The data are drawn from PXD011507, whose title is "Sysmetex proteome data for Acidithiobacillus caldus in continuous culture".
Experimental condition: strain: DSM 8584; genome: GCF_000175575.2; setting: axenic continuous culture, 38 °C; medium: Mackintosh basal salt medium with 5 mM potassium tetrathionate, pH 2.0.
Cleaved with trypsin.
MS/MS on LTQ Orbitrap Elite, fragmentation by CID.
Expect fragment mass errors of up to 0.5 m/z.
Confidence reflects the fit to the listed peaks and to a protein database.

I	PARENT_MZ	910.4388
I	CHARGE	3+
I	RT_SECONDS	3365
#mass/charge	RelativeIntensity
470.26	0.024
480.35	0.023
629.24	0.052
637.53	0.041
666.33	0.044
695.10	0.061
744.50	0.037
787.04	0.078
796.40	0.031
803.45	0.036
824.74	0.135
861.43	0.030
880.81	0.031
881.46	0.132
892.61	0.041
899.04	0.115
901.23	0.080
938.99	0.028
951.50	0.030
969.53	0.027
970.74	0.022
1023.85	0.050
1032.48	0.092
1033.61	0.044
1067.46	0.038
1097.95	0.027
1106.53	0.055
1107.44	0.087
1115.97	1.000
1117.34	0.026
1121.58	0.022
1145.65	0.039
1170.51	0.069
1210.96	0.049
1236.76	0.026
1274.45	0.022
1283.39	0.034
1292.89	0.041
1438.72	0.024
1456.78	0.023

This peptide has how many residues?
Length: 24 residues.

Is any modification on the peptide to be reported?
Negative.

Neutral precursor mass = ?
First m/z − 1.00728, then × 3: 2728.295 Da.

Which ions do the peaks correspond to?
y4	480.35
y6 +HW	803.45
y8 +ND	1032.48
y9 +I	1145.65
y10^2 +Q	637.53
y20^2	1115.97
y22^3 +LK	824.74
b9	969.53
b14	1456.78
y20-17^2	1107.44
b9-18	951.50
b11-18	1121.58
b14-18	1438.72
y8 M+1	1033.61

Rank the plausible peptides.
EELKPSGLDGISDDQINDHWGLYK
Probability correct: 0.90